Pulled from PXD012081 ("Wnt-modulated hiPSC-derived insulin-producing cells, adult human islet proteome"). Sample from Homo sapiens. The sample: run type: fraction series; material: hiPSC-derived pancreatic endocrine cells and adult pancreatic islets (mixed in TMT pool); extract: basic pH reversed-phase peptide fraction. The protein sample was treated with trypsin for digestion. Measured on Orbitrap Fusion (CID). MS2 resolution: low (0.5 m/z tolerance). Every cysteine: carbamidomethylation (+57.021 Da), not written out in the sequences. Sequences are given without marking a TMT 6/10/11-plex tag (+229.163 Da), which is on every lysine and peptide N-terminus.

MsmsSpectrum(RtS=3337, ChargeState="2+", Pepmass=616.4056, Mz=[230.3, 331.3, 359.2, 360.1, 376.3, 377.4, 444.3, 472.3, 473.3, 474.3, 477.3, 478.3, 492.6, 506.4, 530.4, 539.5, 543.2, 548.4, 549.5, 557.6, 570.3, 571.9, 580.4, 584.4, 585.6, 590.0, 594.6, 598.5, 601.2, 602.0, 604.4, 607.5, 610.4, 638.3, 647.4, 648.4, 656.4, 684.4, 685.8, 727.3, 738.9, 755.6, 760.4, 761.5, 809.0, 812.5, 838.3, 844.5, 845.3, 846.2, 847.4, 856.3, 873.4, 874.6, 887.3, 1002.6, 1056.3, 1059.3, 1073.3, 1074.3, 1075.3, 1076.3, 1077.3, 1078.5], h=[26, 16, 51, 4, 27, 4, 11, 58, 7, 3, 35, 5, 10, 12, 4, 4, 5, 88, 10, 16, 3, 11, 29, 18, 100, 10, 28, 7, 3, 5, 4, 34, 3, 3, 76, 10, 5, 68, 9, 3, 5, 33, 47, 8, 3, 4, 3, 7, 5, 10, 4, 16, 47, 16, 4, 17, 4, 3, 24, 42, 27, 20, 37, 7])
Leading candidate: ELLVATK (very high)
Modifications: only the fixed ones
Formula: C51[13C]8H104N10[15N]2O15
Calculated mass: 1230.7953 Da
Matched intensity: 62%
Source protein: Menin (MEN1, O00255)
Location: 563-569
Protein's organism: Homo sapiens
Neutral mass: 1230.797 Da
Order taken from the database: none
Peaks accounted for:
  331.3 a1
  359.2 b1
  360.1 b1 13C
  376.3 y1
  377.4 y1 13C
  444.3 a2
  472.3 b2
  473.3 b2 13C
  477.3 y2
  478.3 y2 13C
  530.4 y3-18
  548.4 y3
  549.5 y3 13C
  585.6 b3
  607.5 precursor-18^2
  647.4 y4
  648.4 y4 13C
  684.4 b4
  755.6 b5
  760.4 y5
  761.5 y5 13C
  873.4 y6
  874.6 y6 13C